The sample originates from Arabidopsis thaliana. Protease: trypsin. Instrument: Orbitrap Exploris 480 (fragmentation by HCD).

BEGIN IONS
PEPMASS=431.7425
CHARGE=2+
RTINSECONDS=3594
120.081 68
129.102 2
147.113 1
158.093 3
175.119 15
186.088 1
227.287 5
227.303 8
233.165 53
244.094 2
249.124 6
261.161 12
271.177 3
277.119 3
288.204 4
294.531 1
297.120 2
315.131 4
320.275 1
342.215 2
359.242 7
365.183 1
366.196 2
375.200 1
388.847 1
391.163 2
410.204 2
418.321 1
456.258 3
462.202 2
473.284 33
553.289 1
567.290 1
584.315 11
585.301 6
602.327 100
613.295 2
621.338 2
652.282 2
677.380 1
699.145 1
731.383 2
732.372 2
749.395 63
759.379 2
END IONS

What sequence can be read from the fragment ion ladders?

The 2+ precursor at m/z 431.7425 corresponds to a neutral mass of 861.470 Da.

y series read C-terminus first; origin at water plus a proton (19.018):
y1 175.119: +156.101 = R
y2 288.204: +113.085 = L/I
y3 359.242: +71.038 = A
y4 473.284: +114.042 = N
y5 602.327: +129.043 = E
y6 749.395: +147.068 = F
Between the last y ion and the whole peptide (MH+): 113.08 = L/I

Peptide: LFENALR | calculated mass: 861.471 Da. The steps do not tell L from I, so the letters chosen there are not shown by the ladders.

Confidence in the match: firm, 99%
Fragment matches:
- y_5, 602.327
- immonium F, 120.081
- y_6, 749.395
- a_2, 233.165
- y_4, 473.284
- y_1, 175.119
- b_2, 261.161
- y_5-18, 584.315
- y_3, 359.242
- int. FE-28, 249.124
- y_5-17, 585.301
- y_2, 288.204
- int. ENA, 315.131
- y_4-17, 456.258
- y_1-17, 158.093
- y_2-17, 271.177
- int. FE, 277.119
- int. ENA-18, 297.120
- y_6-17, 732.372
- int. FENA, 462.202
- int. EN, 244.094
- y_3-17, 342.215
- y_6-18, 731.383
- int. FEN, 391.163
- y_6-18^2, 366.196
- y_6^2, 375.200
- int. NA, 186.088